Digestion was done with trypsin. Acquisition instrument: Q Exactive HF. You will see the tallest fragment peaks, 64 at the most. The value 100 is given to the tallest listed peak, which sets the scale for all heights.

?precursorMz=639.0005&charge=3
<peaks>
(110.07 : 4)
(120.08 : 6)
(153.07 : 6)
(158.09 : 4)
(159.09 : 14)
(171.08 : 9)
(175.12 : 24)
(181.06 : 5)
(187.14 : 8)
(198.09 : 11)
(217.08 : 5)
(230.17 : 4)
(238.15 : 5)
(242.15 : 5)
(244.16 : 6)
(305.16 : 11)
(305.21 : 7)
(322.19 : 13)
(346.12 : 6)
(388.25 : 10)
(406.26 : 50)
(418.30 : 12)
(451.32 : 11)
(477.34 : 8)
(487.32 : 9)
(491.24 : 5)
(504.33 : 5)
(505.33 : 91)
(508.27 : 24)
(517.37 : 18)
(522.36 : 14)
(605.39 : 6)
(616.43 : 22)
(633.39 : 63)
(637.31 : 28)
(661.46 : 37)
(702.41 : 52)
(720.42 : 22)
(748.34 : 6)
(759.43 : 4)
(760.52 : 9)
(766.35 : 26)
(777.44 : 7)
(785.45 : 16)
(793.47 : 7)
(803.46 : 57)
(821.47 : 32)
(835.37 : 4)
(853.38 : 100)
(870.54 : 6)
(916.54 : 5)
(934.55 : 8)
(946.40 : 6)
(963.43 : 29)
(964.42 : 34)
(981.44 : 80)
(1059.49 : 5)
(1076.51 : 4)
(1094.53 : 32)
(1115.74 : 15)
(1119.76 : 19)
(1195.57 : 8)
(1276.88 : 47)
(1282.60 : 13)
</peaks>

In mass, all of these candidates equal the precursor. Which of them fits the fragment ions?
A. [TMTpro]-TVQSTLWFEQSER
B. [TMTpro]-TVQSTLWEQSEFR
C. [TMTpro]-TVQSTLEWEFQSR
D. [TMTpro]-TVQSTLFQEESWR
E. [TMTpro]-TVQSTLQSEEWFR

Answer: E, [TMTpro]-TVQSTLQSEEWFR. Looking at matched b and y ions, we get 11 for A, 12 for B, 11 for C, 11 for D and 16 for E.

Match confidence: 0.99
Fragment ions: 120.08 imm. F | 158.09 y1-NH3 | 159.09 imm. W | 175.12 y1 | 217.08 int. SE | 242.15 int. LQ | 305.16 y2-NH3 | 305.21 intact tag | 322.19 y2 | 346.12 int. SEE | 406.26 b1 | 477.34 a2 | 487.32 b2-H2O | 491.24 y3-NH3 | 505.33 b2 | 508.27 y3 | 605.39 a3 | 633.39 b3 | 637.31 y4 | 702.41 b4-H2O | 720.42 b4 | 748.34 y5-H2O | 766.35 y5 | 793.47 a5 | 803.46 b5-H2O | 821.47 b5 | 835.37 y6-H2O | 853.38 y6 | 916.54 b6-H2O | 934.55 b6 | 963.43 y7-H2O | 964.42 y7-NH3 | 981.44 y7 | 1076.51 y8-H2O | 1094.53 y8 | 1195.57 y9 | 1282.60 y10